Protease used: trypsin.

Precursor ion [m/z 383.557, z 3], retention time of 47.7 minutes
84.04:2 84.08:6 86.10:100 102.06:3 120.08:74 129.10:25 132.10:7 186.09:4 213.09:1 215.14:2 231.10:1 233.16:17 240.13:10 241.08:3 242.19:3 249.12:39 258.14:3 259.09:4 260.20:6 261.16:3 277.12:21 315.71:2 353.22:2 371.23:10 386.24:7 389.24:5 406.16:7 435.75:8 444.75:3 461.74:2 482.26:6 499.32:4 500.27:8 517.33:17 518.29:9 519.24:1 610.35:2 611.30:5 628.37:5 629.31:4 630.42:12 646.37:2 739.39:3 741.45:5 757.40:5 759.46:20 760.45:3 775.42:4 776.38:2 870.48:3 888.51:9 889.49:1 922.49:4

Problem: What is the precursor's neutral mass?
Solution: Multiplying (m/z − 1.00728) by 3 gives a neutral mass of 1147.649 Da.

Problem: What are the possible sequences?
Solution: LFEEIKEKL, probability 99%

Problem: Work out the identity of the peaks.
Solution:
132.10 y_1
260.20 y_2
389.24 y_3
517.33 y_4
630.42 y_5
315.71 y_5 2+
759.46 y_6
888.51 y_7
444.75 y_7 2+
518.29 y_8 2+
261.16 b_2
519.24 b_4
242.19 y_2-H2O
371.23 y_3-H2O
499.32 y_4-H2O
741.45 y_6-H2O
870.48 y_7-H2O
435.75 y_7-H2O 2+
233.16 a_2
231.10 int. EE-CO
240.13 int. KE-H2O
241.08 int. EE-H2O
249.12 int. FE-CO
258.14 int. KE
259.09 int. EE
277.12 int. FE
386.24 int. KEK
406.16 int. FEE
500.27 int. EEIK
84.04 imm. E-H2O
84.08 imm. K-NH3
86.10 imm. L/I
102.06 imm. E
120.08 imm. F

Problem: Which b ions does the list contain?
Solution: b2 and b4.

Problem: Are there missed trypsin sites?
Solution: Missed cleavage count: 2; located after K6 and K8.